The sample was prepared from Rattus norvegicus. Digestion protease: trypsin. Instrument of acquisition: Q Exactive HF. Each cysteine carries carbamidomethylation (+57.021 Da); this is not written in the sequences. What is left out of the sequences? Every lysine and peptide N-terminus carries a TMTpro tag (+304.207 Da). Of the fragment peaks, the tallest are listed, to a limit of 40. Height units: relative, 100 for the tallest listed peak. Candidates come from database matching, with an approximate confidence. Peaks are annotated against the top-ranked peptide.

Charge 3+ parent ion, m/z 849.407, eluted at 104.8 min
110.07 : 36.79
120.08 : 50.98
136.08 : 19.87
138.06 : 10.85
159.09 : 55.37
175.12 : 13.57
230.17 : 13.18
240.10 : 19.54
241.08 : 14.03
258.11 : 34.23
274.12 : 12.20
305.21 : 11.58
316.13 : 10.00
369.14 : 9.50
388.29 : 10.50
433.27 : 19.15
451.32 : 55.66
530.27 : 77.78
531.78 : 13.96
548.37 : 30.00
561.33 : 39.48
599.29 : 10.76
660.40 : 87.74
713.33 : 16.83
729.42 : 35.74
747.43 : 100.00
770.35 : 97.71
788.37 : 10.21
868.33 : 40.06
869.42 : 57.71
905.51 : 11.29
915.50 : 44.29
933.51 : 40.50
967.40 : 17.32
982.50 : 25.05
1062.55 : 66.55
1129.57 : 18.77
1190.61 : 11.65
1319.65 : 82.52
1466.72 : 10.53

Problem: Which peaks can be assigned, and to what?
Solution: y1 +R at 175.12, y6 at 530.27, y9 +GNS[+79.9663] at 868.33, y10 +V at 967.40, b1 +Q at 433.27, b2 +Q at 561.33, b3 +V at 660.40, b4 +S at 747.43, b5 +W at 933.51, b6 +E at 1062.55, b7 +Q at 1190.61, b8 +E at 1319.65, b9 +F at 1466.72, y7-H3PO4 at 599.29, y8-H3PO4 at 713.33, y9-H3PO4 at 770.35, y10-H3PO4 at 869.42, y11-H3PO4 at 982.50, y12-H3PO4 at 1129.57, b4-H2O at 729.42, b5-H2O at 915.50, a5 at 905.51, internal-EQ-H2O at 240.10, internal-EQ at 258.11, internal-SW at 274.12, internal-WE at 316.13, F immonium at 120.08, W immonium at 159.09, tag ion at 305.21

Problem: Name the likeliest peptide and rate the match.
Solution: QQVSWEQEFLVGNS[+79.9663]PGGSGR (0.99)